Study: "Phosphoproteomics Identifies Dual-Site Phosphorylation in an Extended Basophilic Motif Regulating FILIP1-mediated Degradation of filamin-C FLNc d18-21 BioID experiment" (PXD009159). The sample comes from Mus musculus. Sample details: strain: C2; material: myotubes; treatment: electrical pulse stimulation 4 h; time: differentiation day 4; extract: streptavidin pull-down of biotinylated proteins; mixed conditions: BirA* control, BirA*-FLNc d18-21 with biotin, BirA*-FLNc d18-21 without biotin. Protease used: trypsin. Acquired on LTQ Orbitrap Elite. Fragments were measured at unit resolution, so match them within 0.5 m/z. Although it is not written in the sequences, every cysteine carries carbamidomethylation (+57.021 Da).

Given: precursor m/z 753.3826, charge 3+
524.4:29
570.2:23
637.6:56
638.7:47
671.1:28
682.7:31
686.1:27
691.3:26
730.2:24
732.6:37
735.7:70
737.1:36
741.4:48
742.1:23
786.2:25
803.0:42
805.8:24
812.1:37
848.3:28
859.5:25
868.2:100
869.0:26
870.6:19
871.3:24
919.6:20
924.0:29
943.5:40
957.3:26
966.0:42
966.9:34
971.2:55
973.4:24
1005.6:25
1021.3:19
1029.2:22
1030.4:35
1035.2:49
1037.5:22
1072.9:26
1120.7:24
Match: AKQPVIGDQNSDSDEMLAVLK (prob. 90%)
Mass error: -0.0 ppm
Intensity explained: 27%
Bonds covered: 7 of 20
Taxon: Mus musculus
Residues whose order the peaks leave open: A1-K2, P4-V5, G7-S11, D14-K21
Explained peaks: 868.2 = y16^2, 637.6 = b6, 966.0 = y18^2, 1030.4 = y19^2, 524.4 = b5, 671.1 = b13^2, 1005.6 = y9, 1120.7 = y10, 570.2 = b11^2